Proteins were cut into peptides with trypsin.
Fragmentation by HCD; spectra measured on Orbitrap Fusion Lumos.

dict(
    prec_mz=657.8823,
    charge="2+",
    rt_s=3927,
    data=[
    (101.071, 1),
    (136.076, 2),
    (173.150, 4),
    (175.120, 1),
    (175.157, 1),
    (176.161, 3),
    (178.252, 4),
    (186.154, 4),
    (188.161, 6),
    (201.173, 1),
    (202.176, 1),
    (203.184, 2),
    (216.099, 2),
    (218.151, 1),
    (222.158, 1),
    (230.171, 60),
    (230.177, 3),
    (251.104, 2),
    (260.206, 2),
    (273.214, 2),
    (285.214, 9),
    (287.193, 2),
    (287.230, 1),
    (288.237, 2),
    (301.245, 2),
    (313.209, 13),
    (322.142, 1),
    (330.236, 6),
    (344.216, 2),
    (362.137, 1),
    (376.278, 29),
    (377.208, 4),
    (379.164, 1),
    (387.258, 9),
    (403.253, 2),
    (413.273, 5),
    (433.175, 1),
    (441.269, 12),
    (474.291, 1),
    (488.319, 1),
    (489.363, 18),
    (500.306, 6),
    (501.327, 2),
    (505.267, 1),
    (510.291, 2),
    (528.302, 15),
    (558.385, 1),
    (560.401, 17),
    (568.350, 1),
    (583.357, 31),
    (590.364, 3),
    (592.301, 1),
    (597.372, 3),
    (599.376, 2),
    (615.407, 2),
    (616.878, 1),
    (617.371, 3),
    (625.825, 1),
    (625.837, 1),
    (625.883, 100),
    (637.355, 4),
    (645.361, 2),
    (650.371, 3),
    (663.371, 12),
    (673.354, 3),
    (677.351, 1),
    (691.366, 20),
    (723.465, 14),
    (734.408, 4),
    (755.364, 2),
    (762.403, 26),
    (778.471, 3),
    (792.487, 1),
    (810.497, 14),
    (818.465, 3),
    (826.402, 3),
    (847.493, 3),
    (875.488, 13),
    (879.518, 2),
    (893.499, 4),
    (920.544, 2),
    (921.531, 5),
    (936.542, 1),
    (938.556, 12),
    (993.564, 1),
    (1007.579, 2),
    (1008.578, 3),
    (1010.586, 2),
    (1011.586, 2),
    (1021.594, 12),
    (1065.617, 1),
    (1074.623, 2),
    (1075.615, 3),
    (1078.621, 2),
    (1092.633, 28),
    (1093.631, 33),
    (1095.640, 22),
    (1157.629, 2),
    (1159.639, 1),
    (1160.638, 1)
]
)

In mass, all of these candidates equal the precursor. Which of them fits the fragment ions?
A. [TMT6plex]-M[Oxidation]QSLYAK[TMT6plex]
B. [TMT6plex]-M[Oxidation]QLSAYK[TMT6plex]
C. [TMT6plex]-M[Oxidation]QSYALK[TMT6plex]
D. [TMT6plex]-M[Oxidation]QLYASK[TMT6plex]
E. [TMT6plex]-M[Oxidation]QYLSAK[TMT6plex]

C
The b and y ion matches total 7 for A, 5 for B, 11 for C, 5 for D and 5 for E.

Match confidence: secure
Matched peaks: 376.278 is y1, 489.363 is y2, 560.401 is y3, 723.465 is y4, 810.497 is y5, 938.556 is y6, 377.208 is b1, 505.267 is b2, 592.301 is b3, 755.364 is b4, 826.402 is b5, 792.487 is y5-H2O, 920.544 is y6-H2O, 921.531 is y6-NH3, 441.269 is b2-CH4SO, 528.302 is b3-CH4SO, 691.366 is b4-CH4SO, 762.403 is b5-CH4SO, 875.488 is b6-CH4SO, 625.883 is parent-CH4SO++, 101.071 is immonium Q, 136.076 is immonium Y, 230.171 is whole tag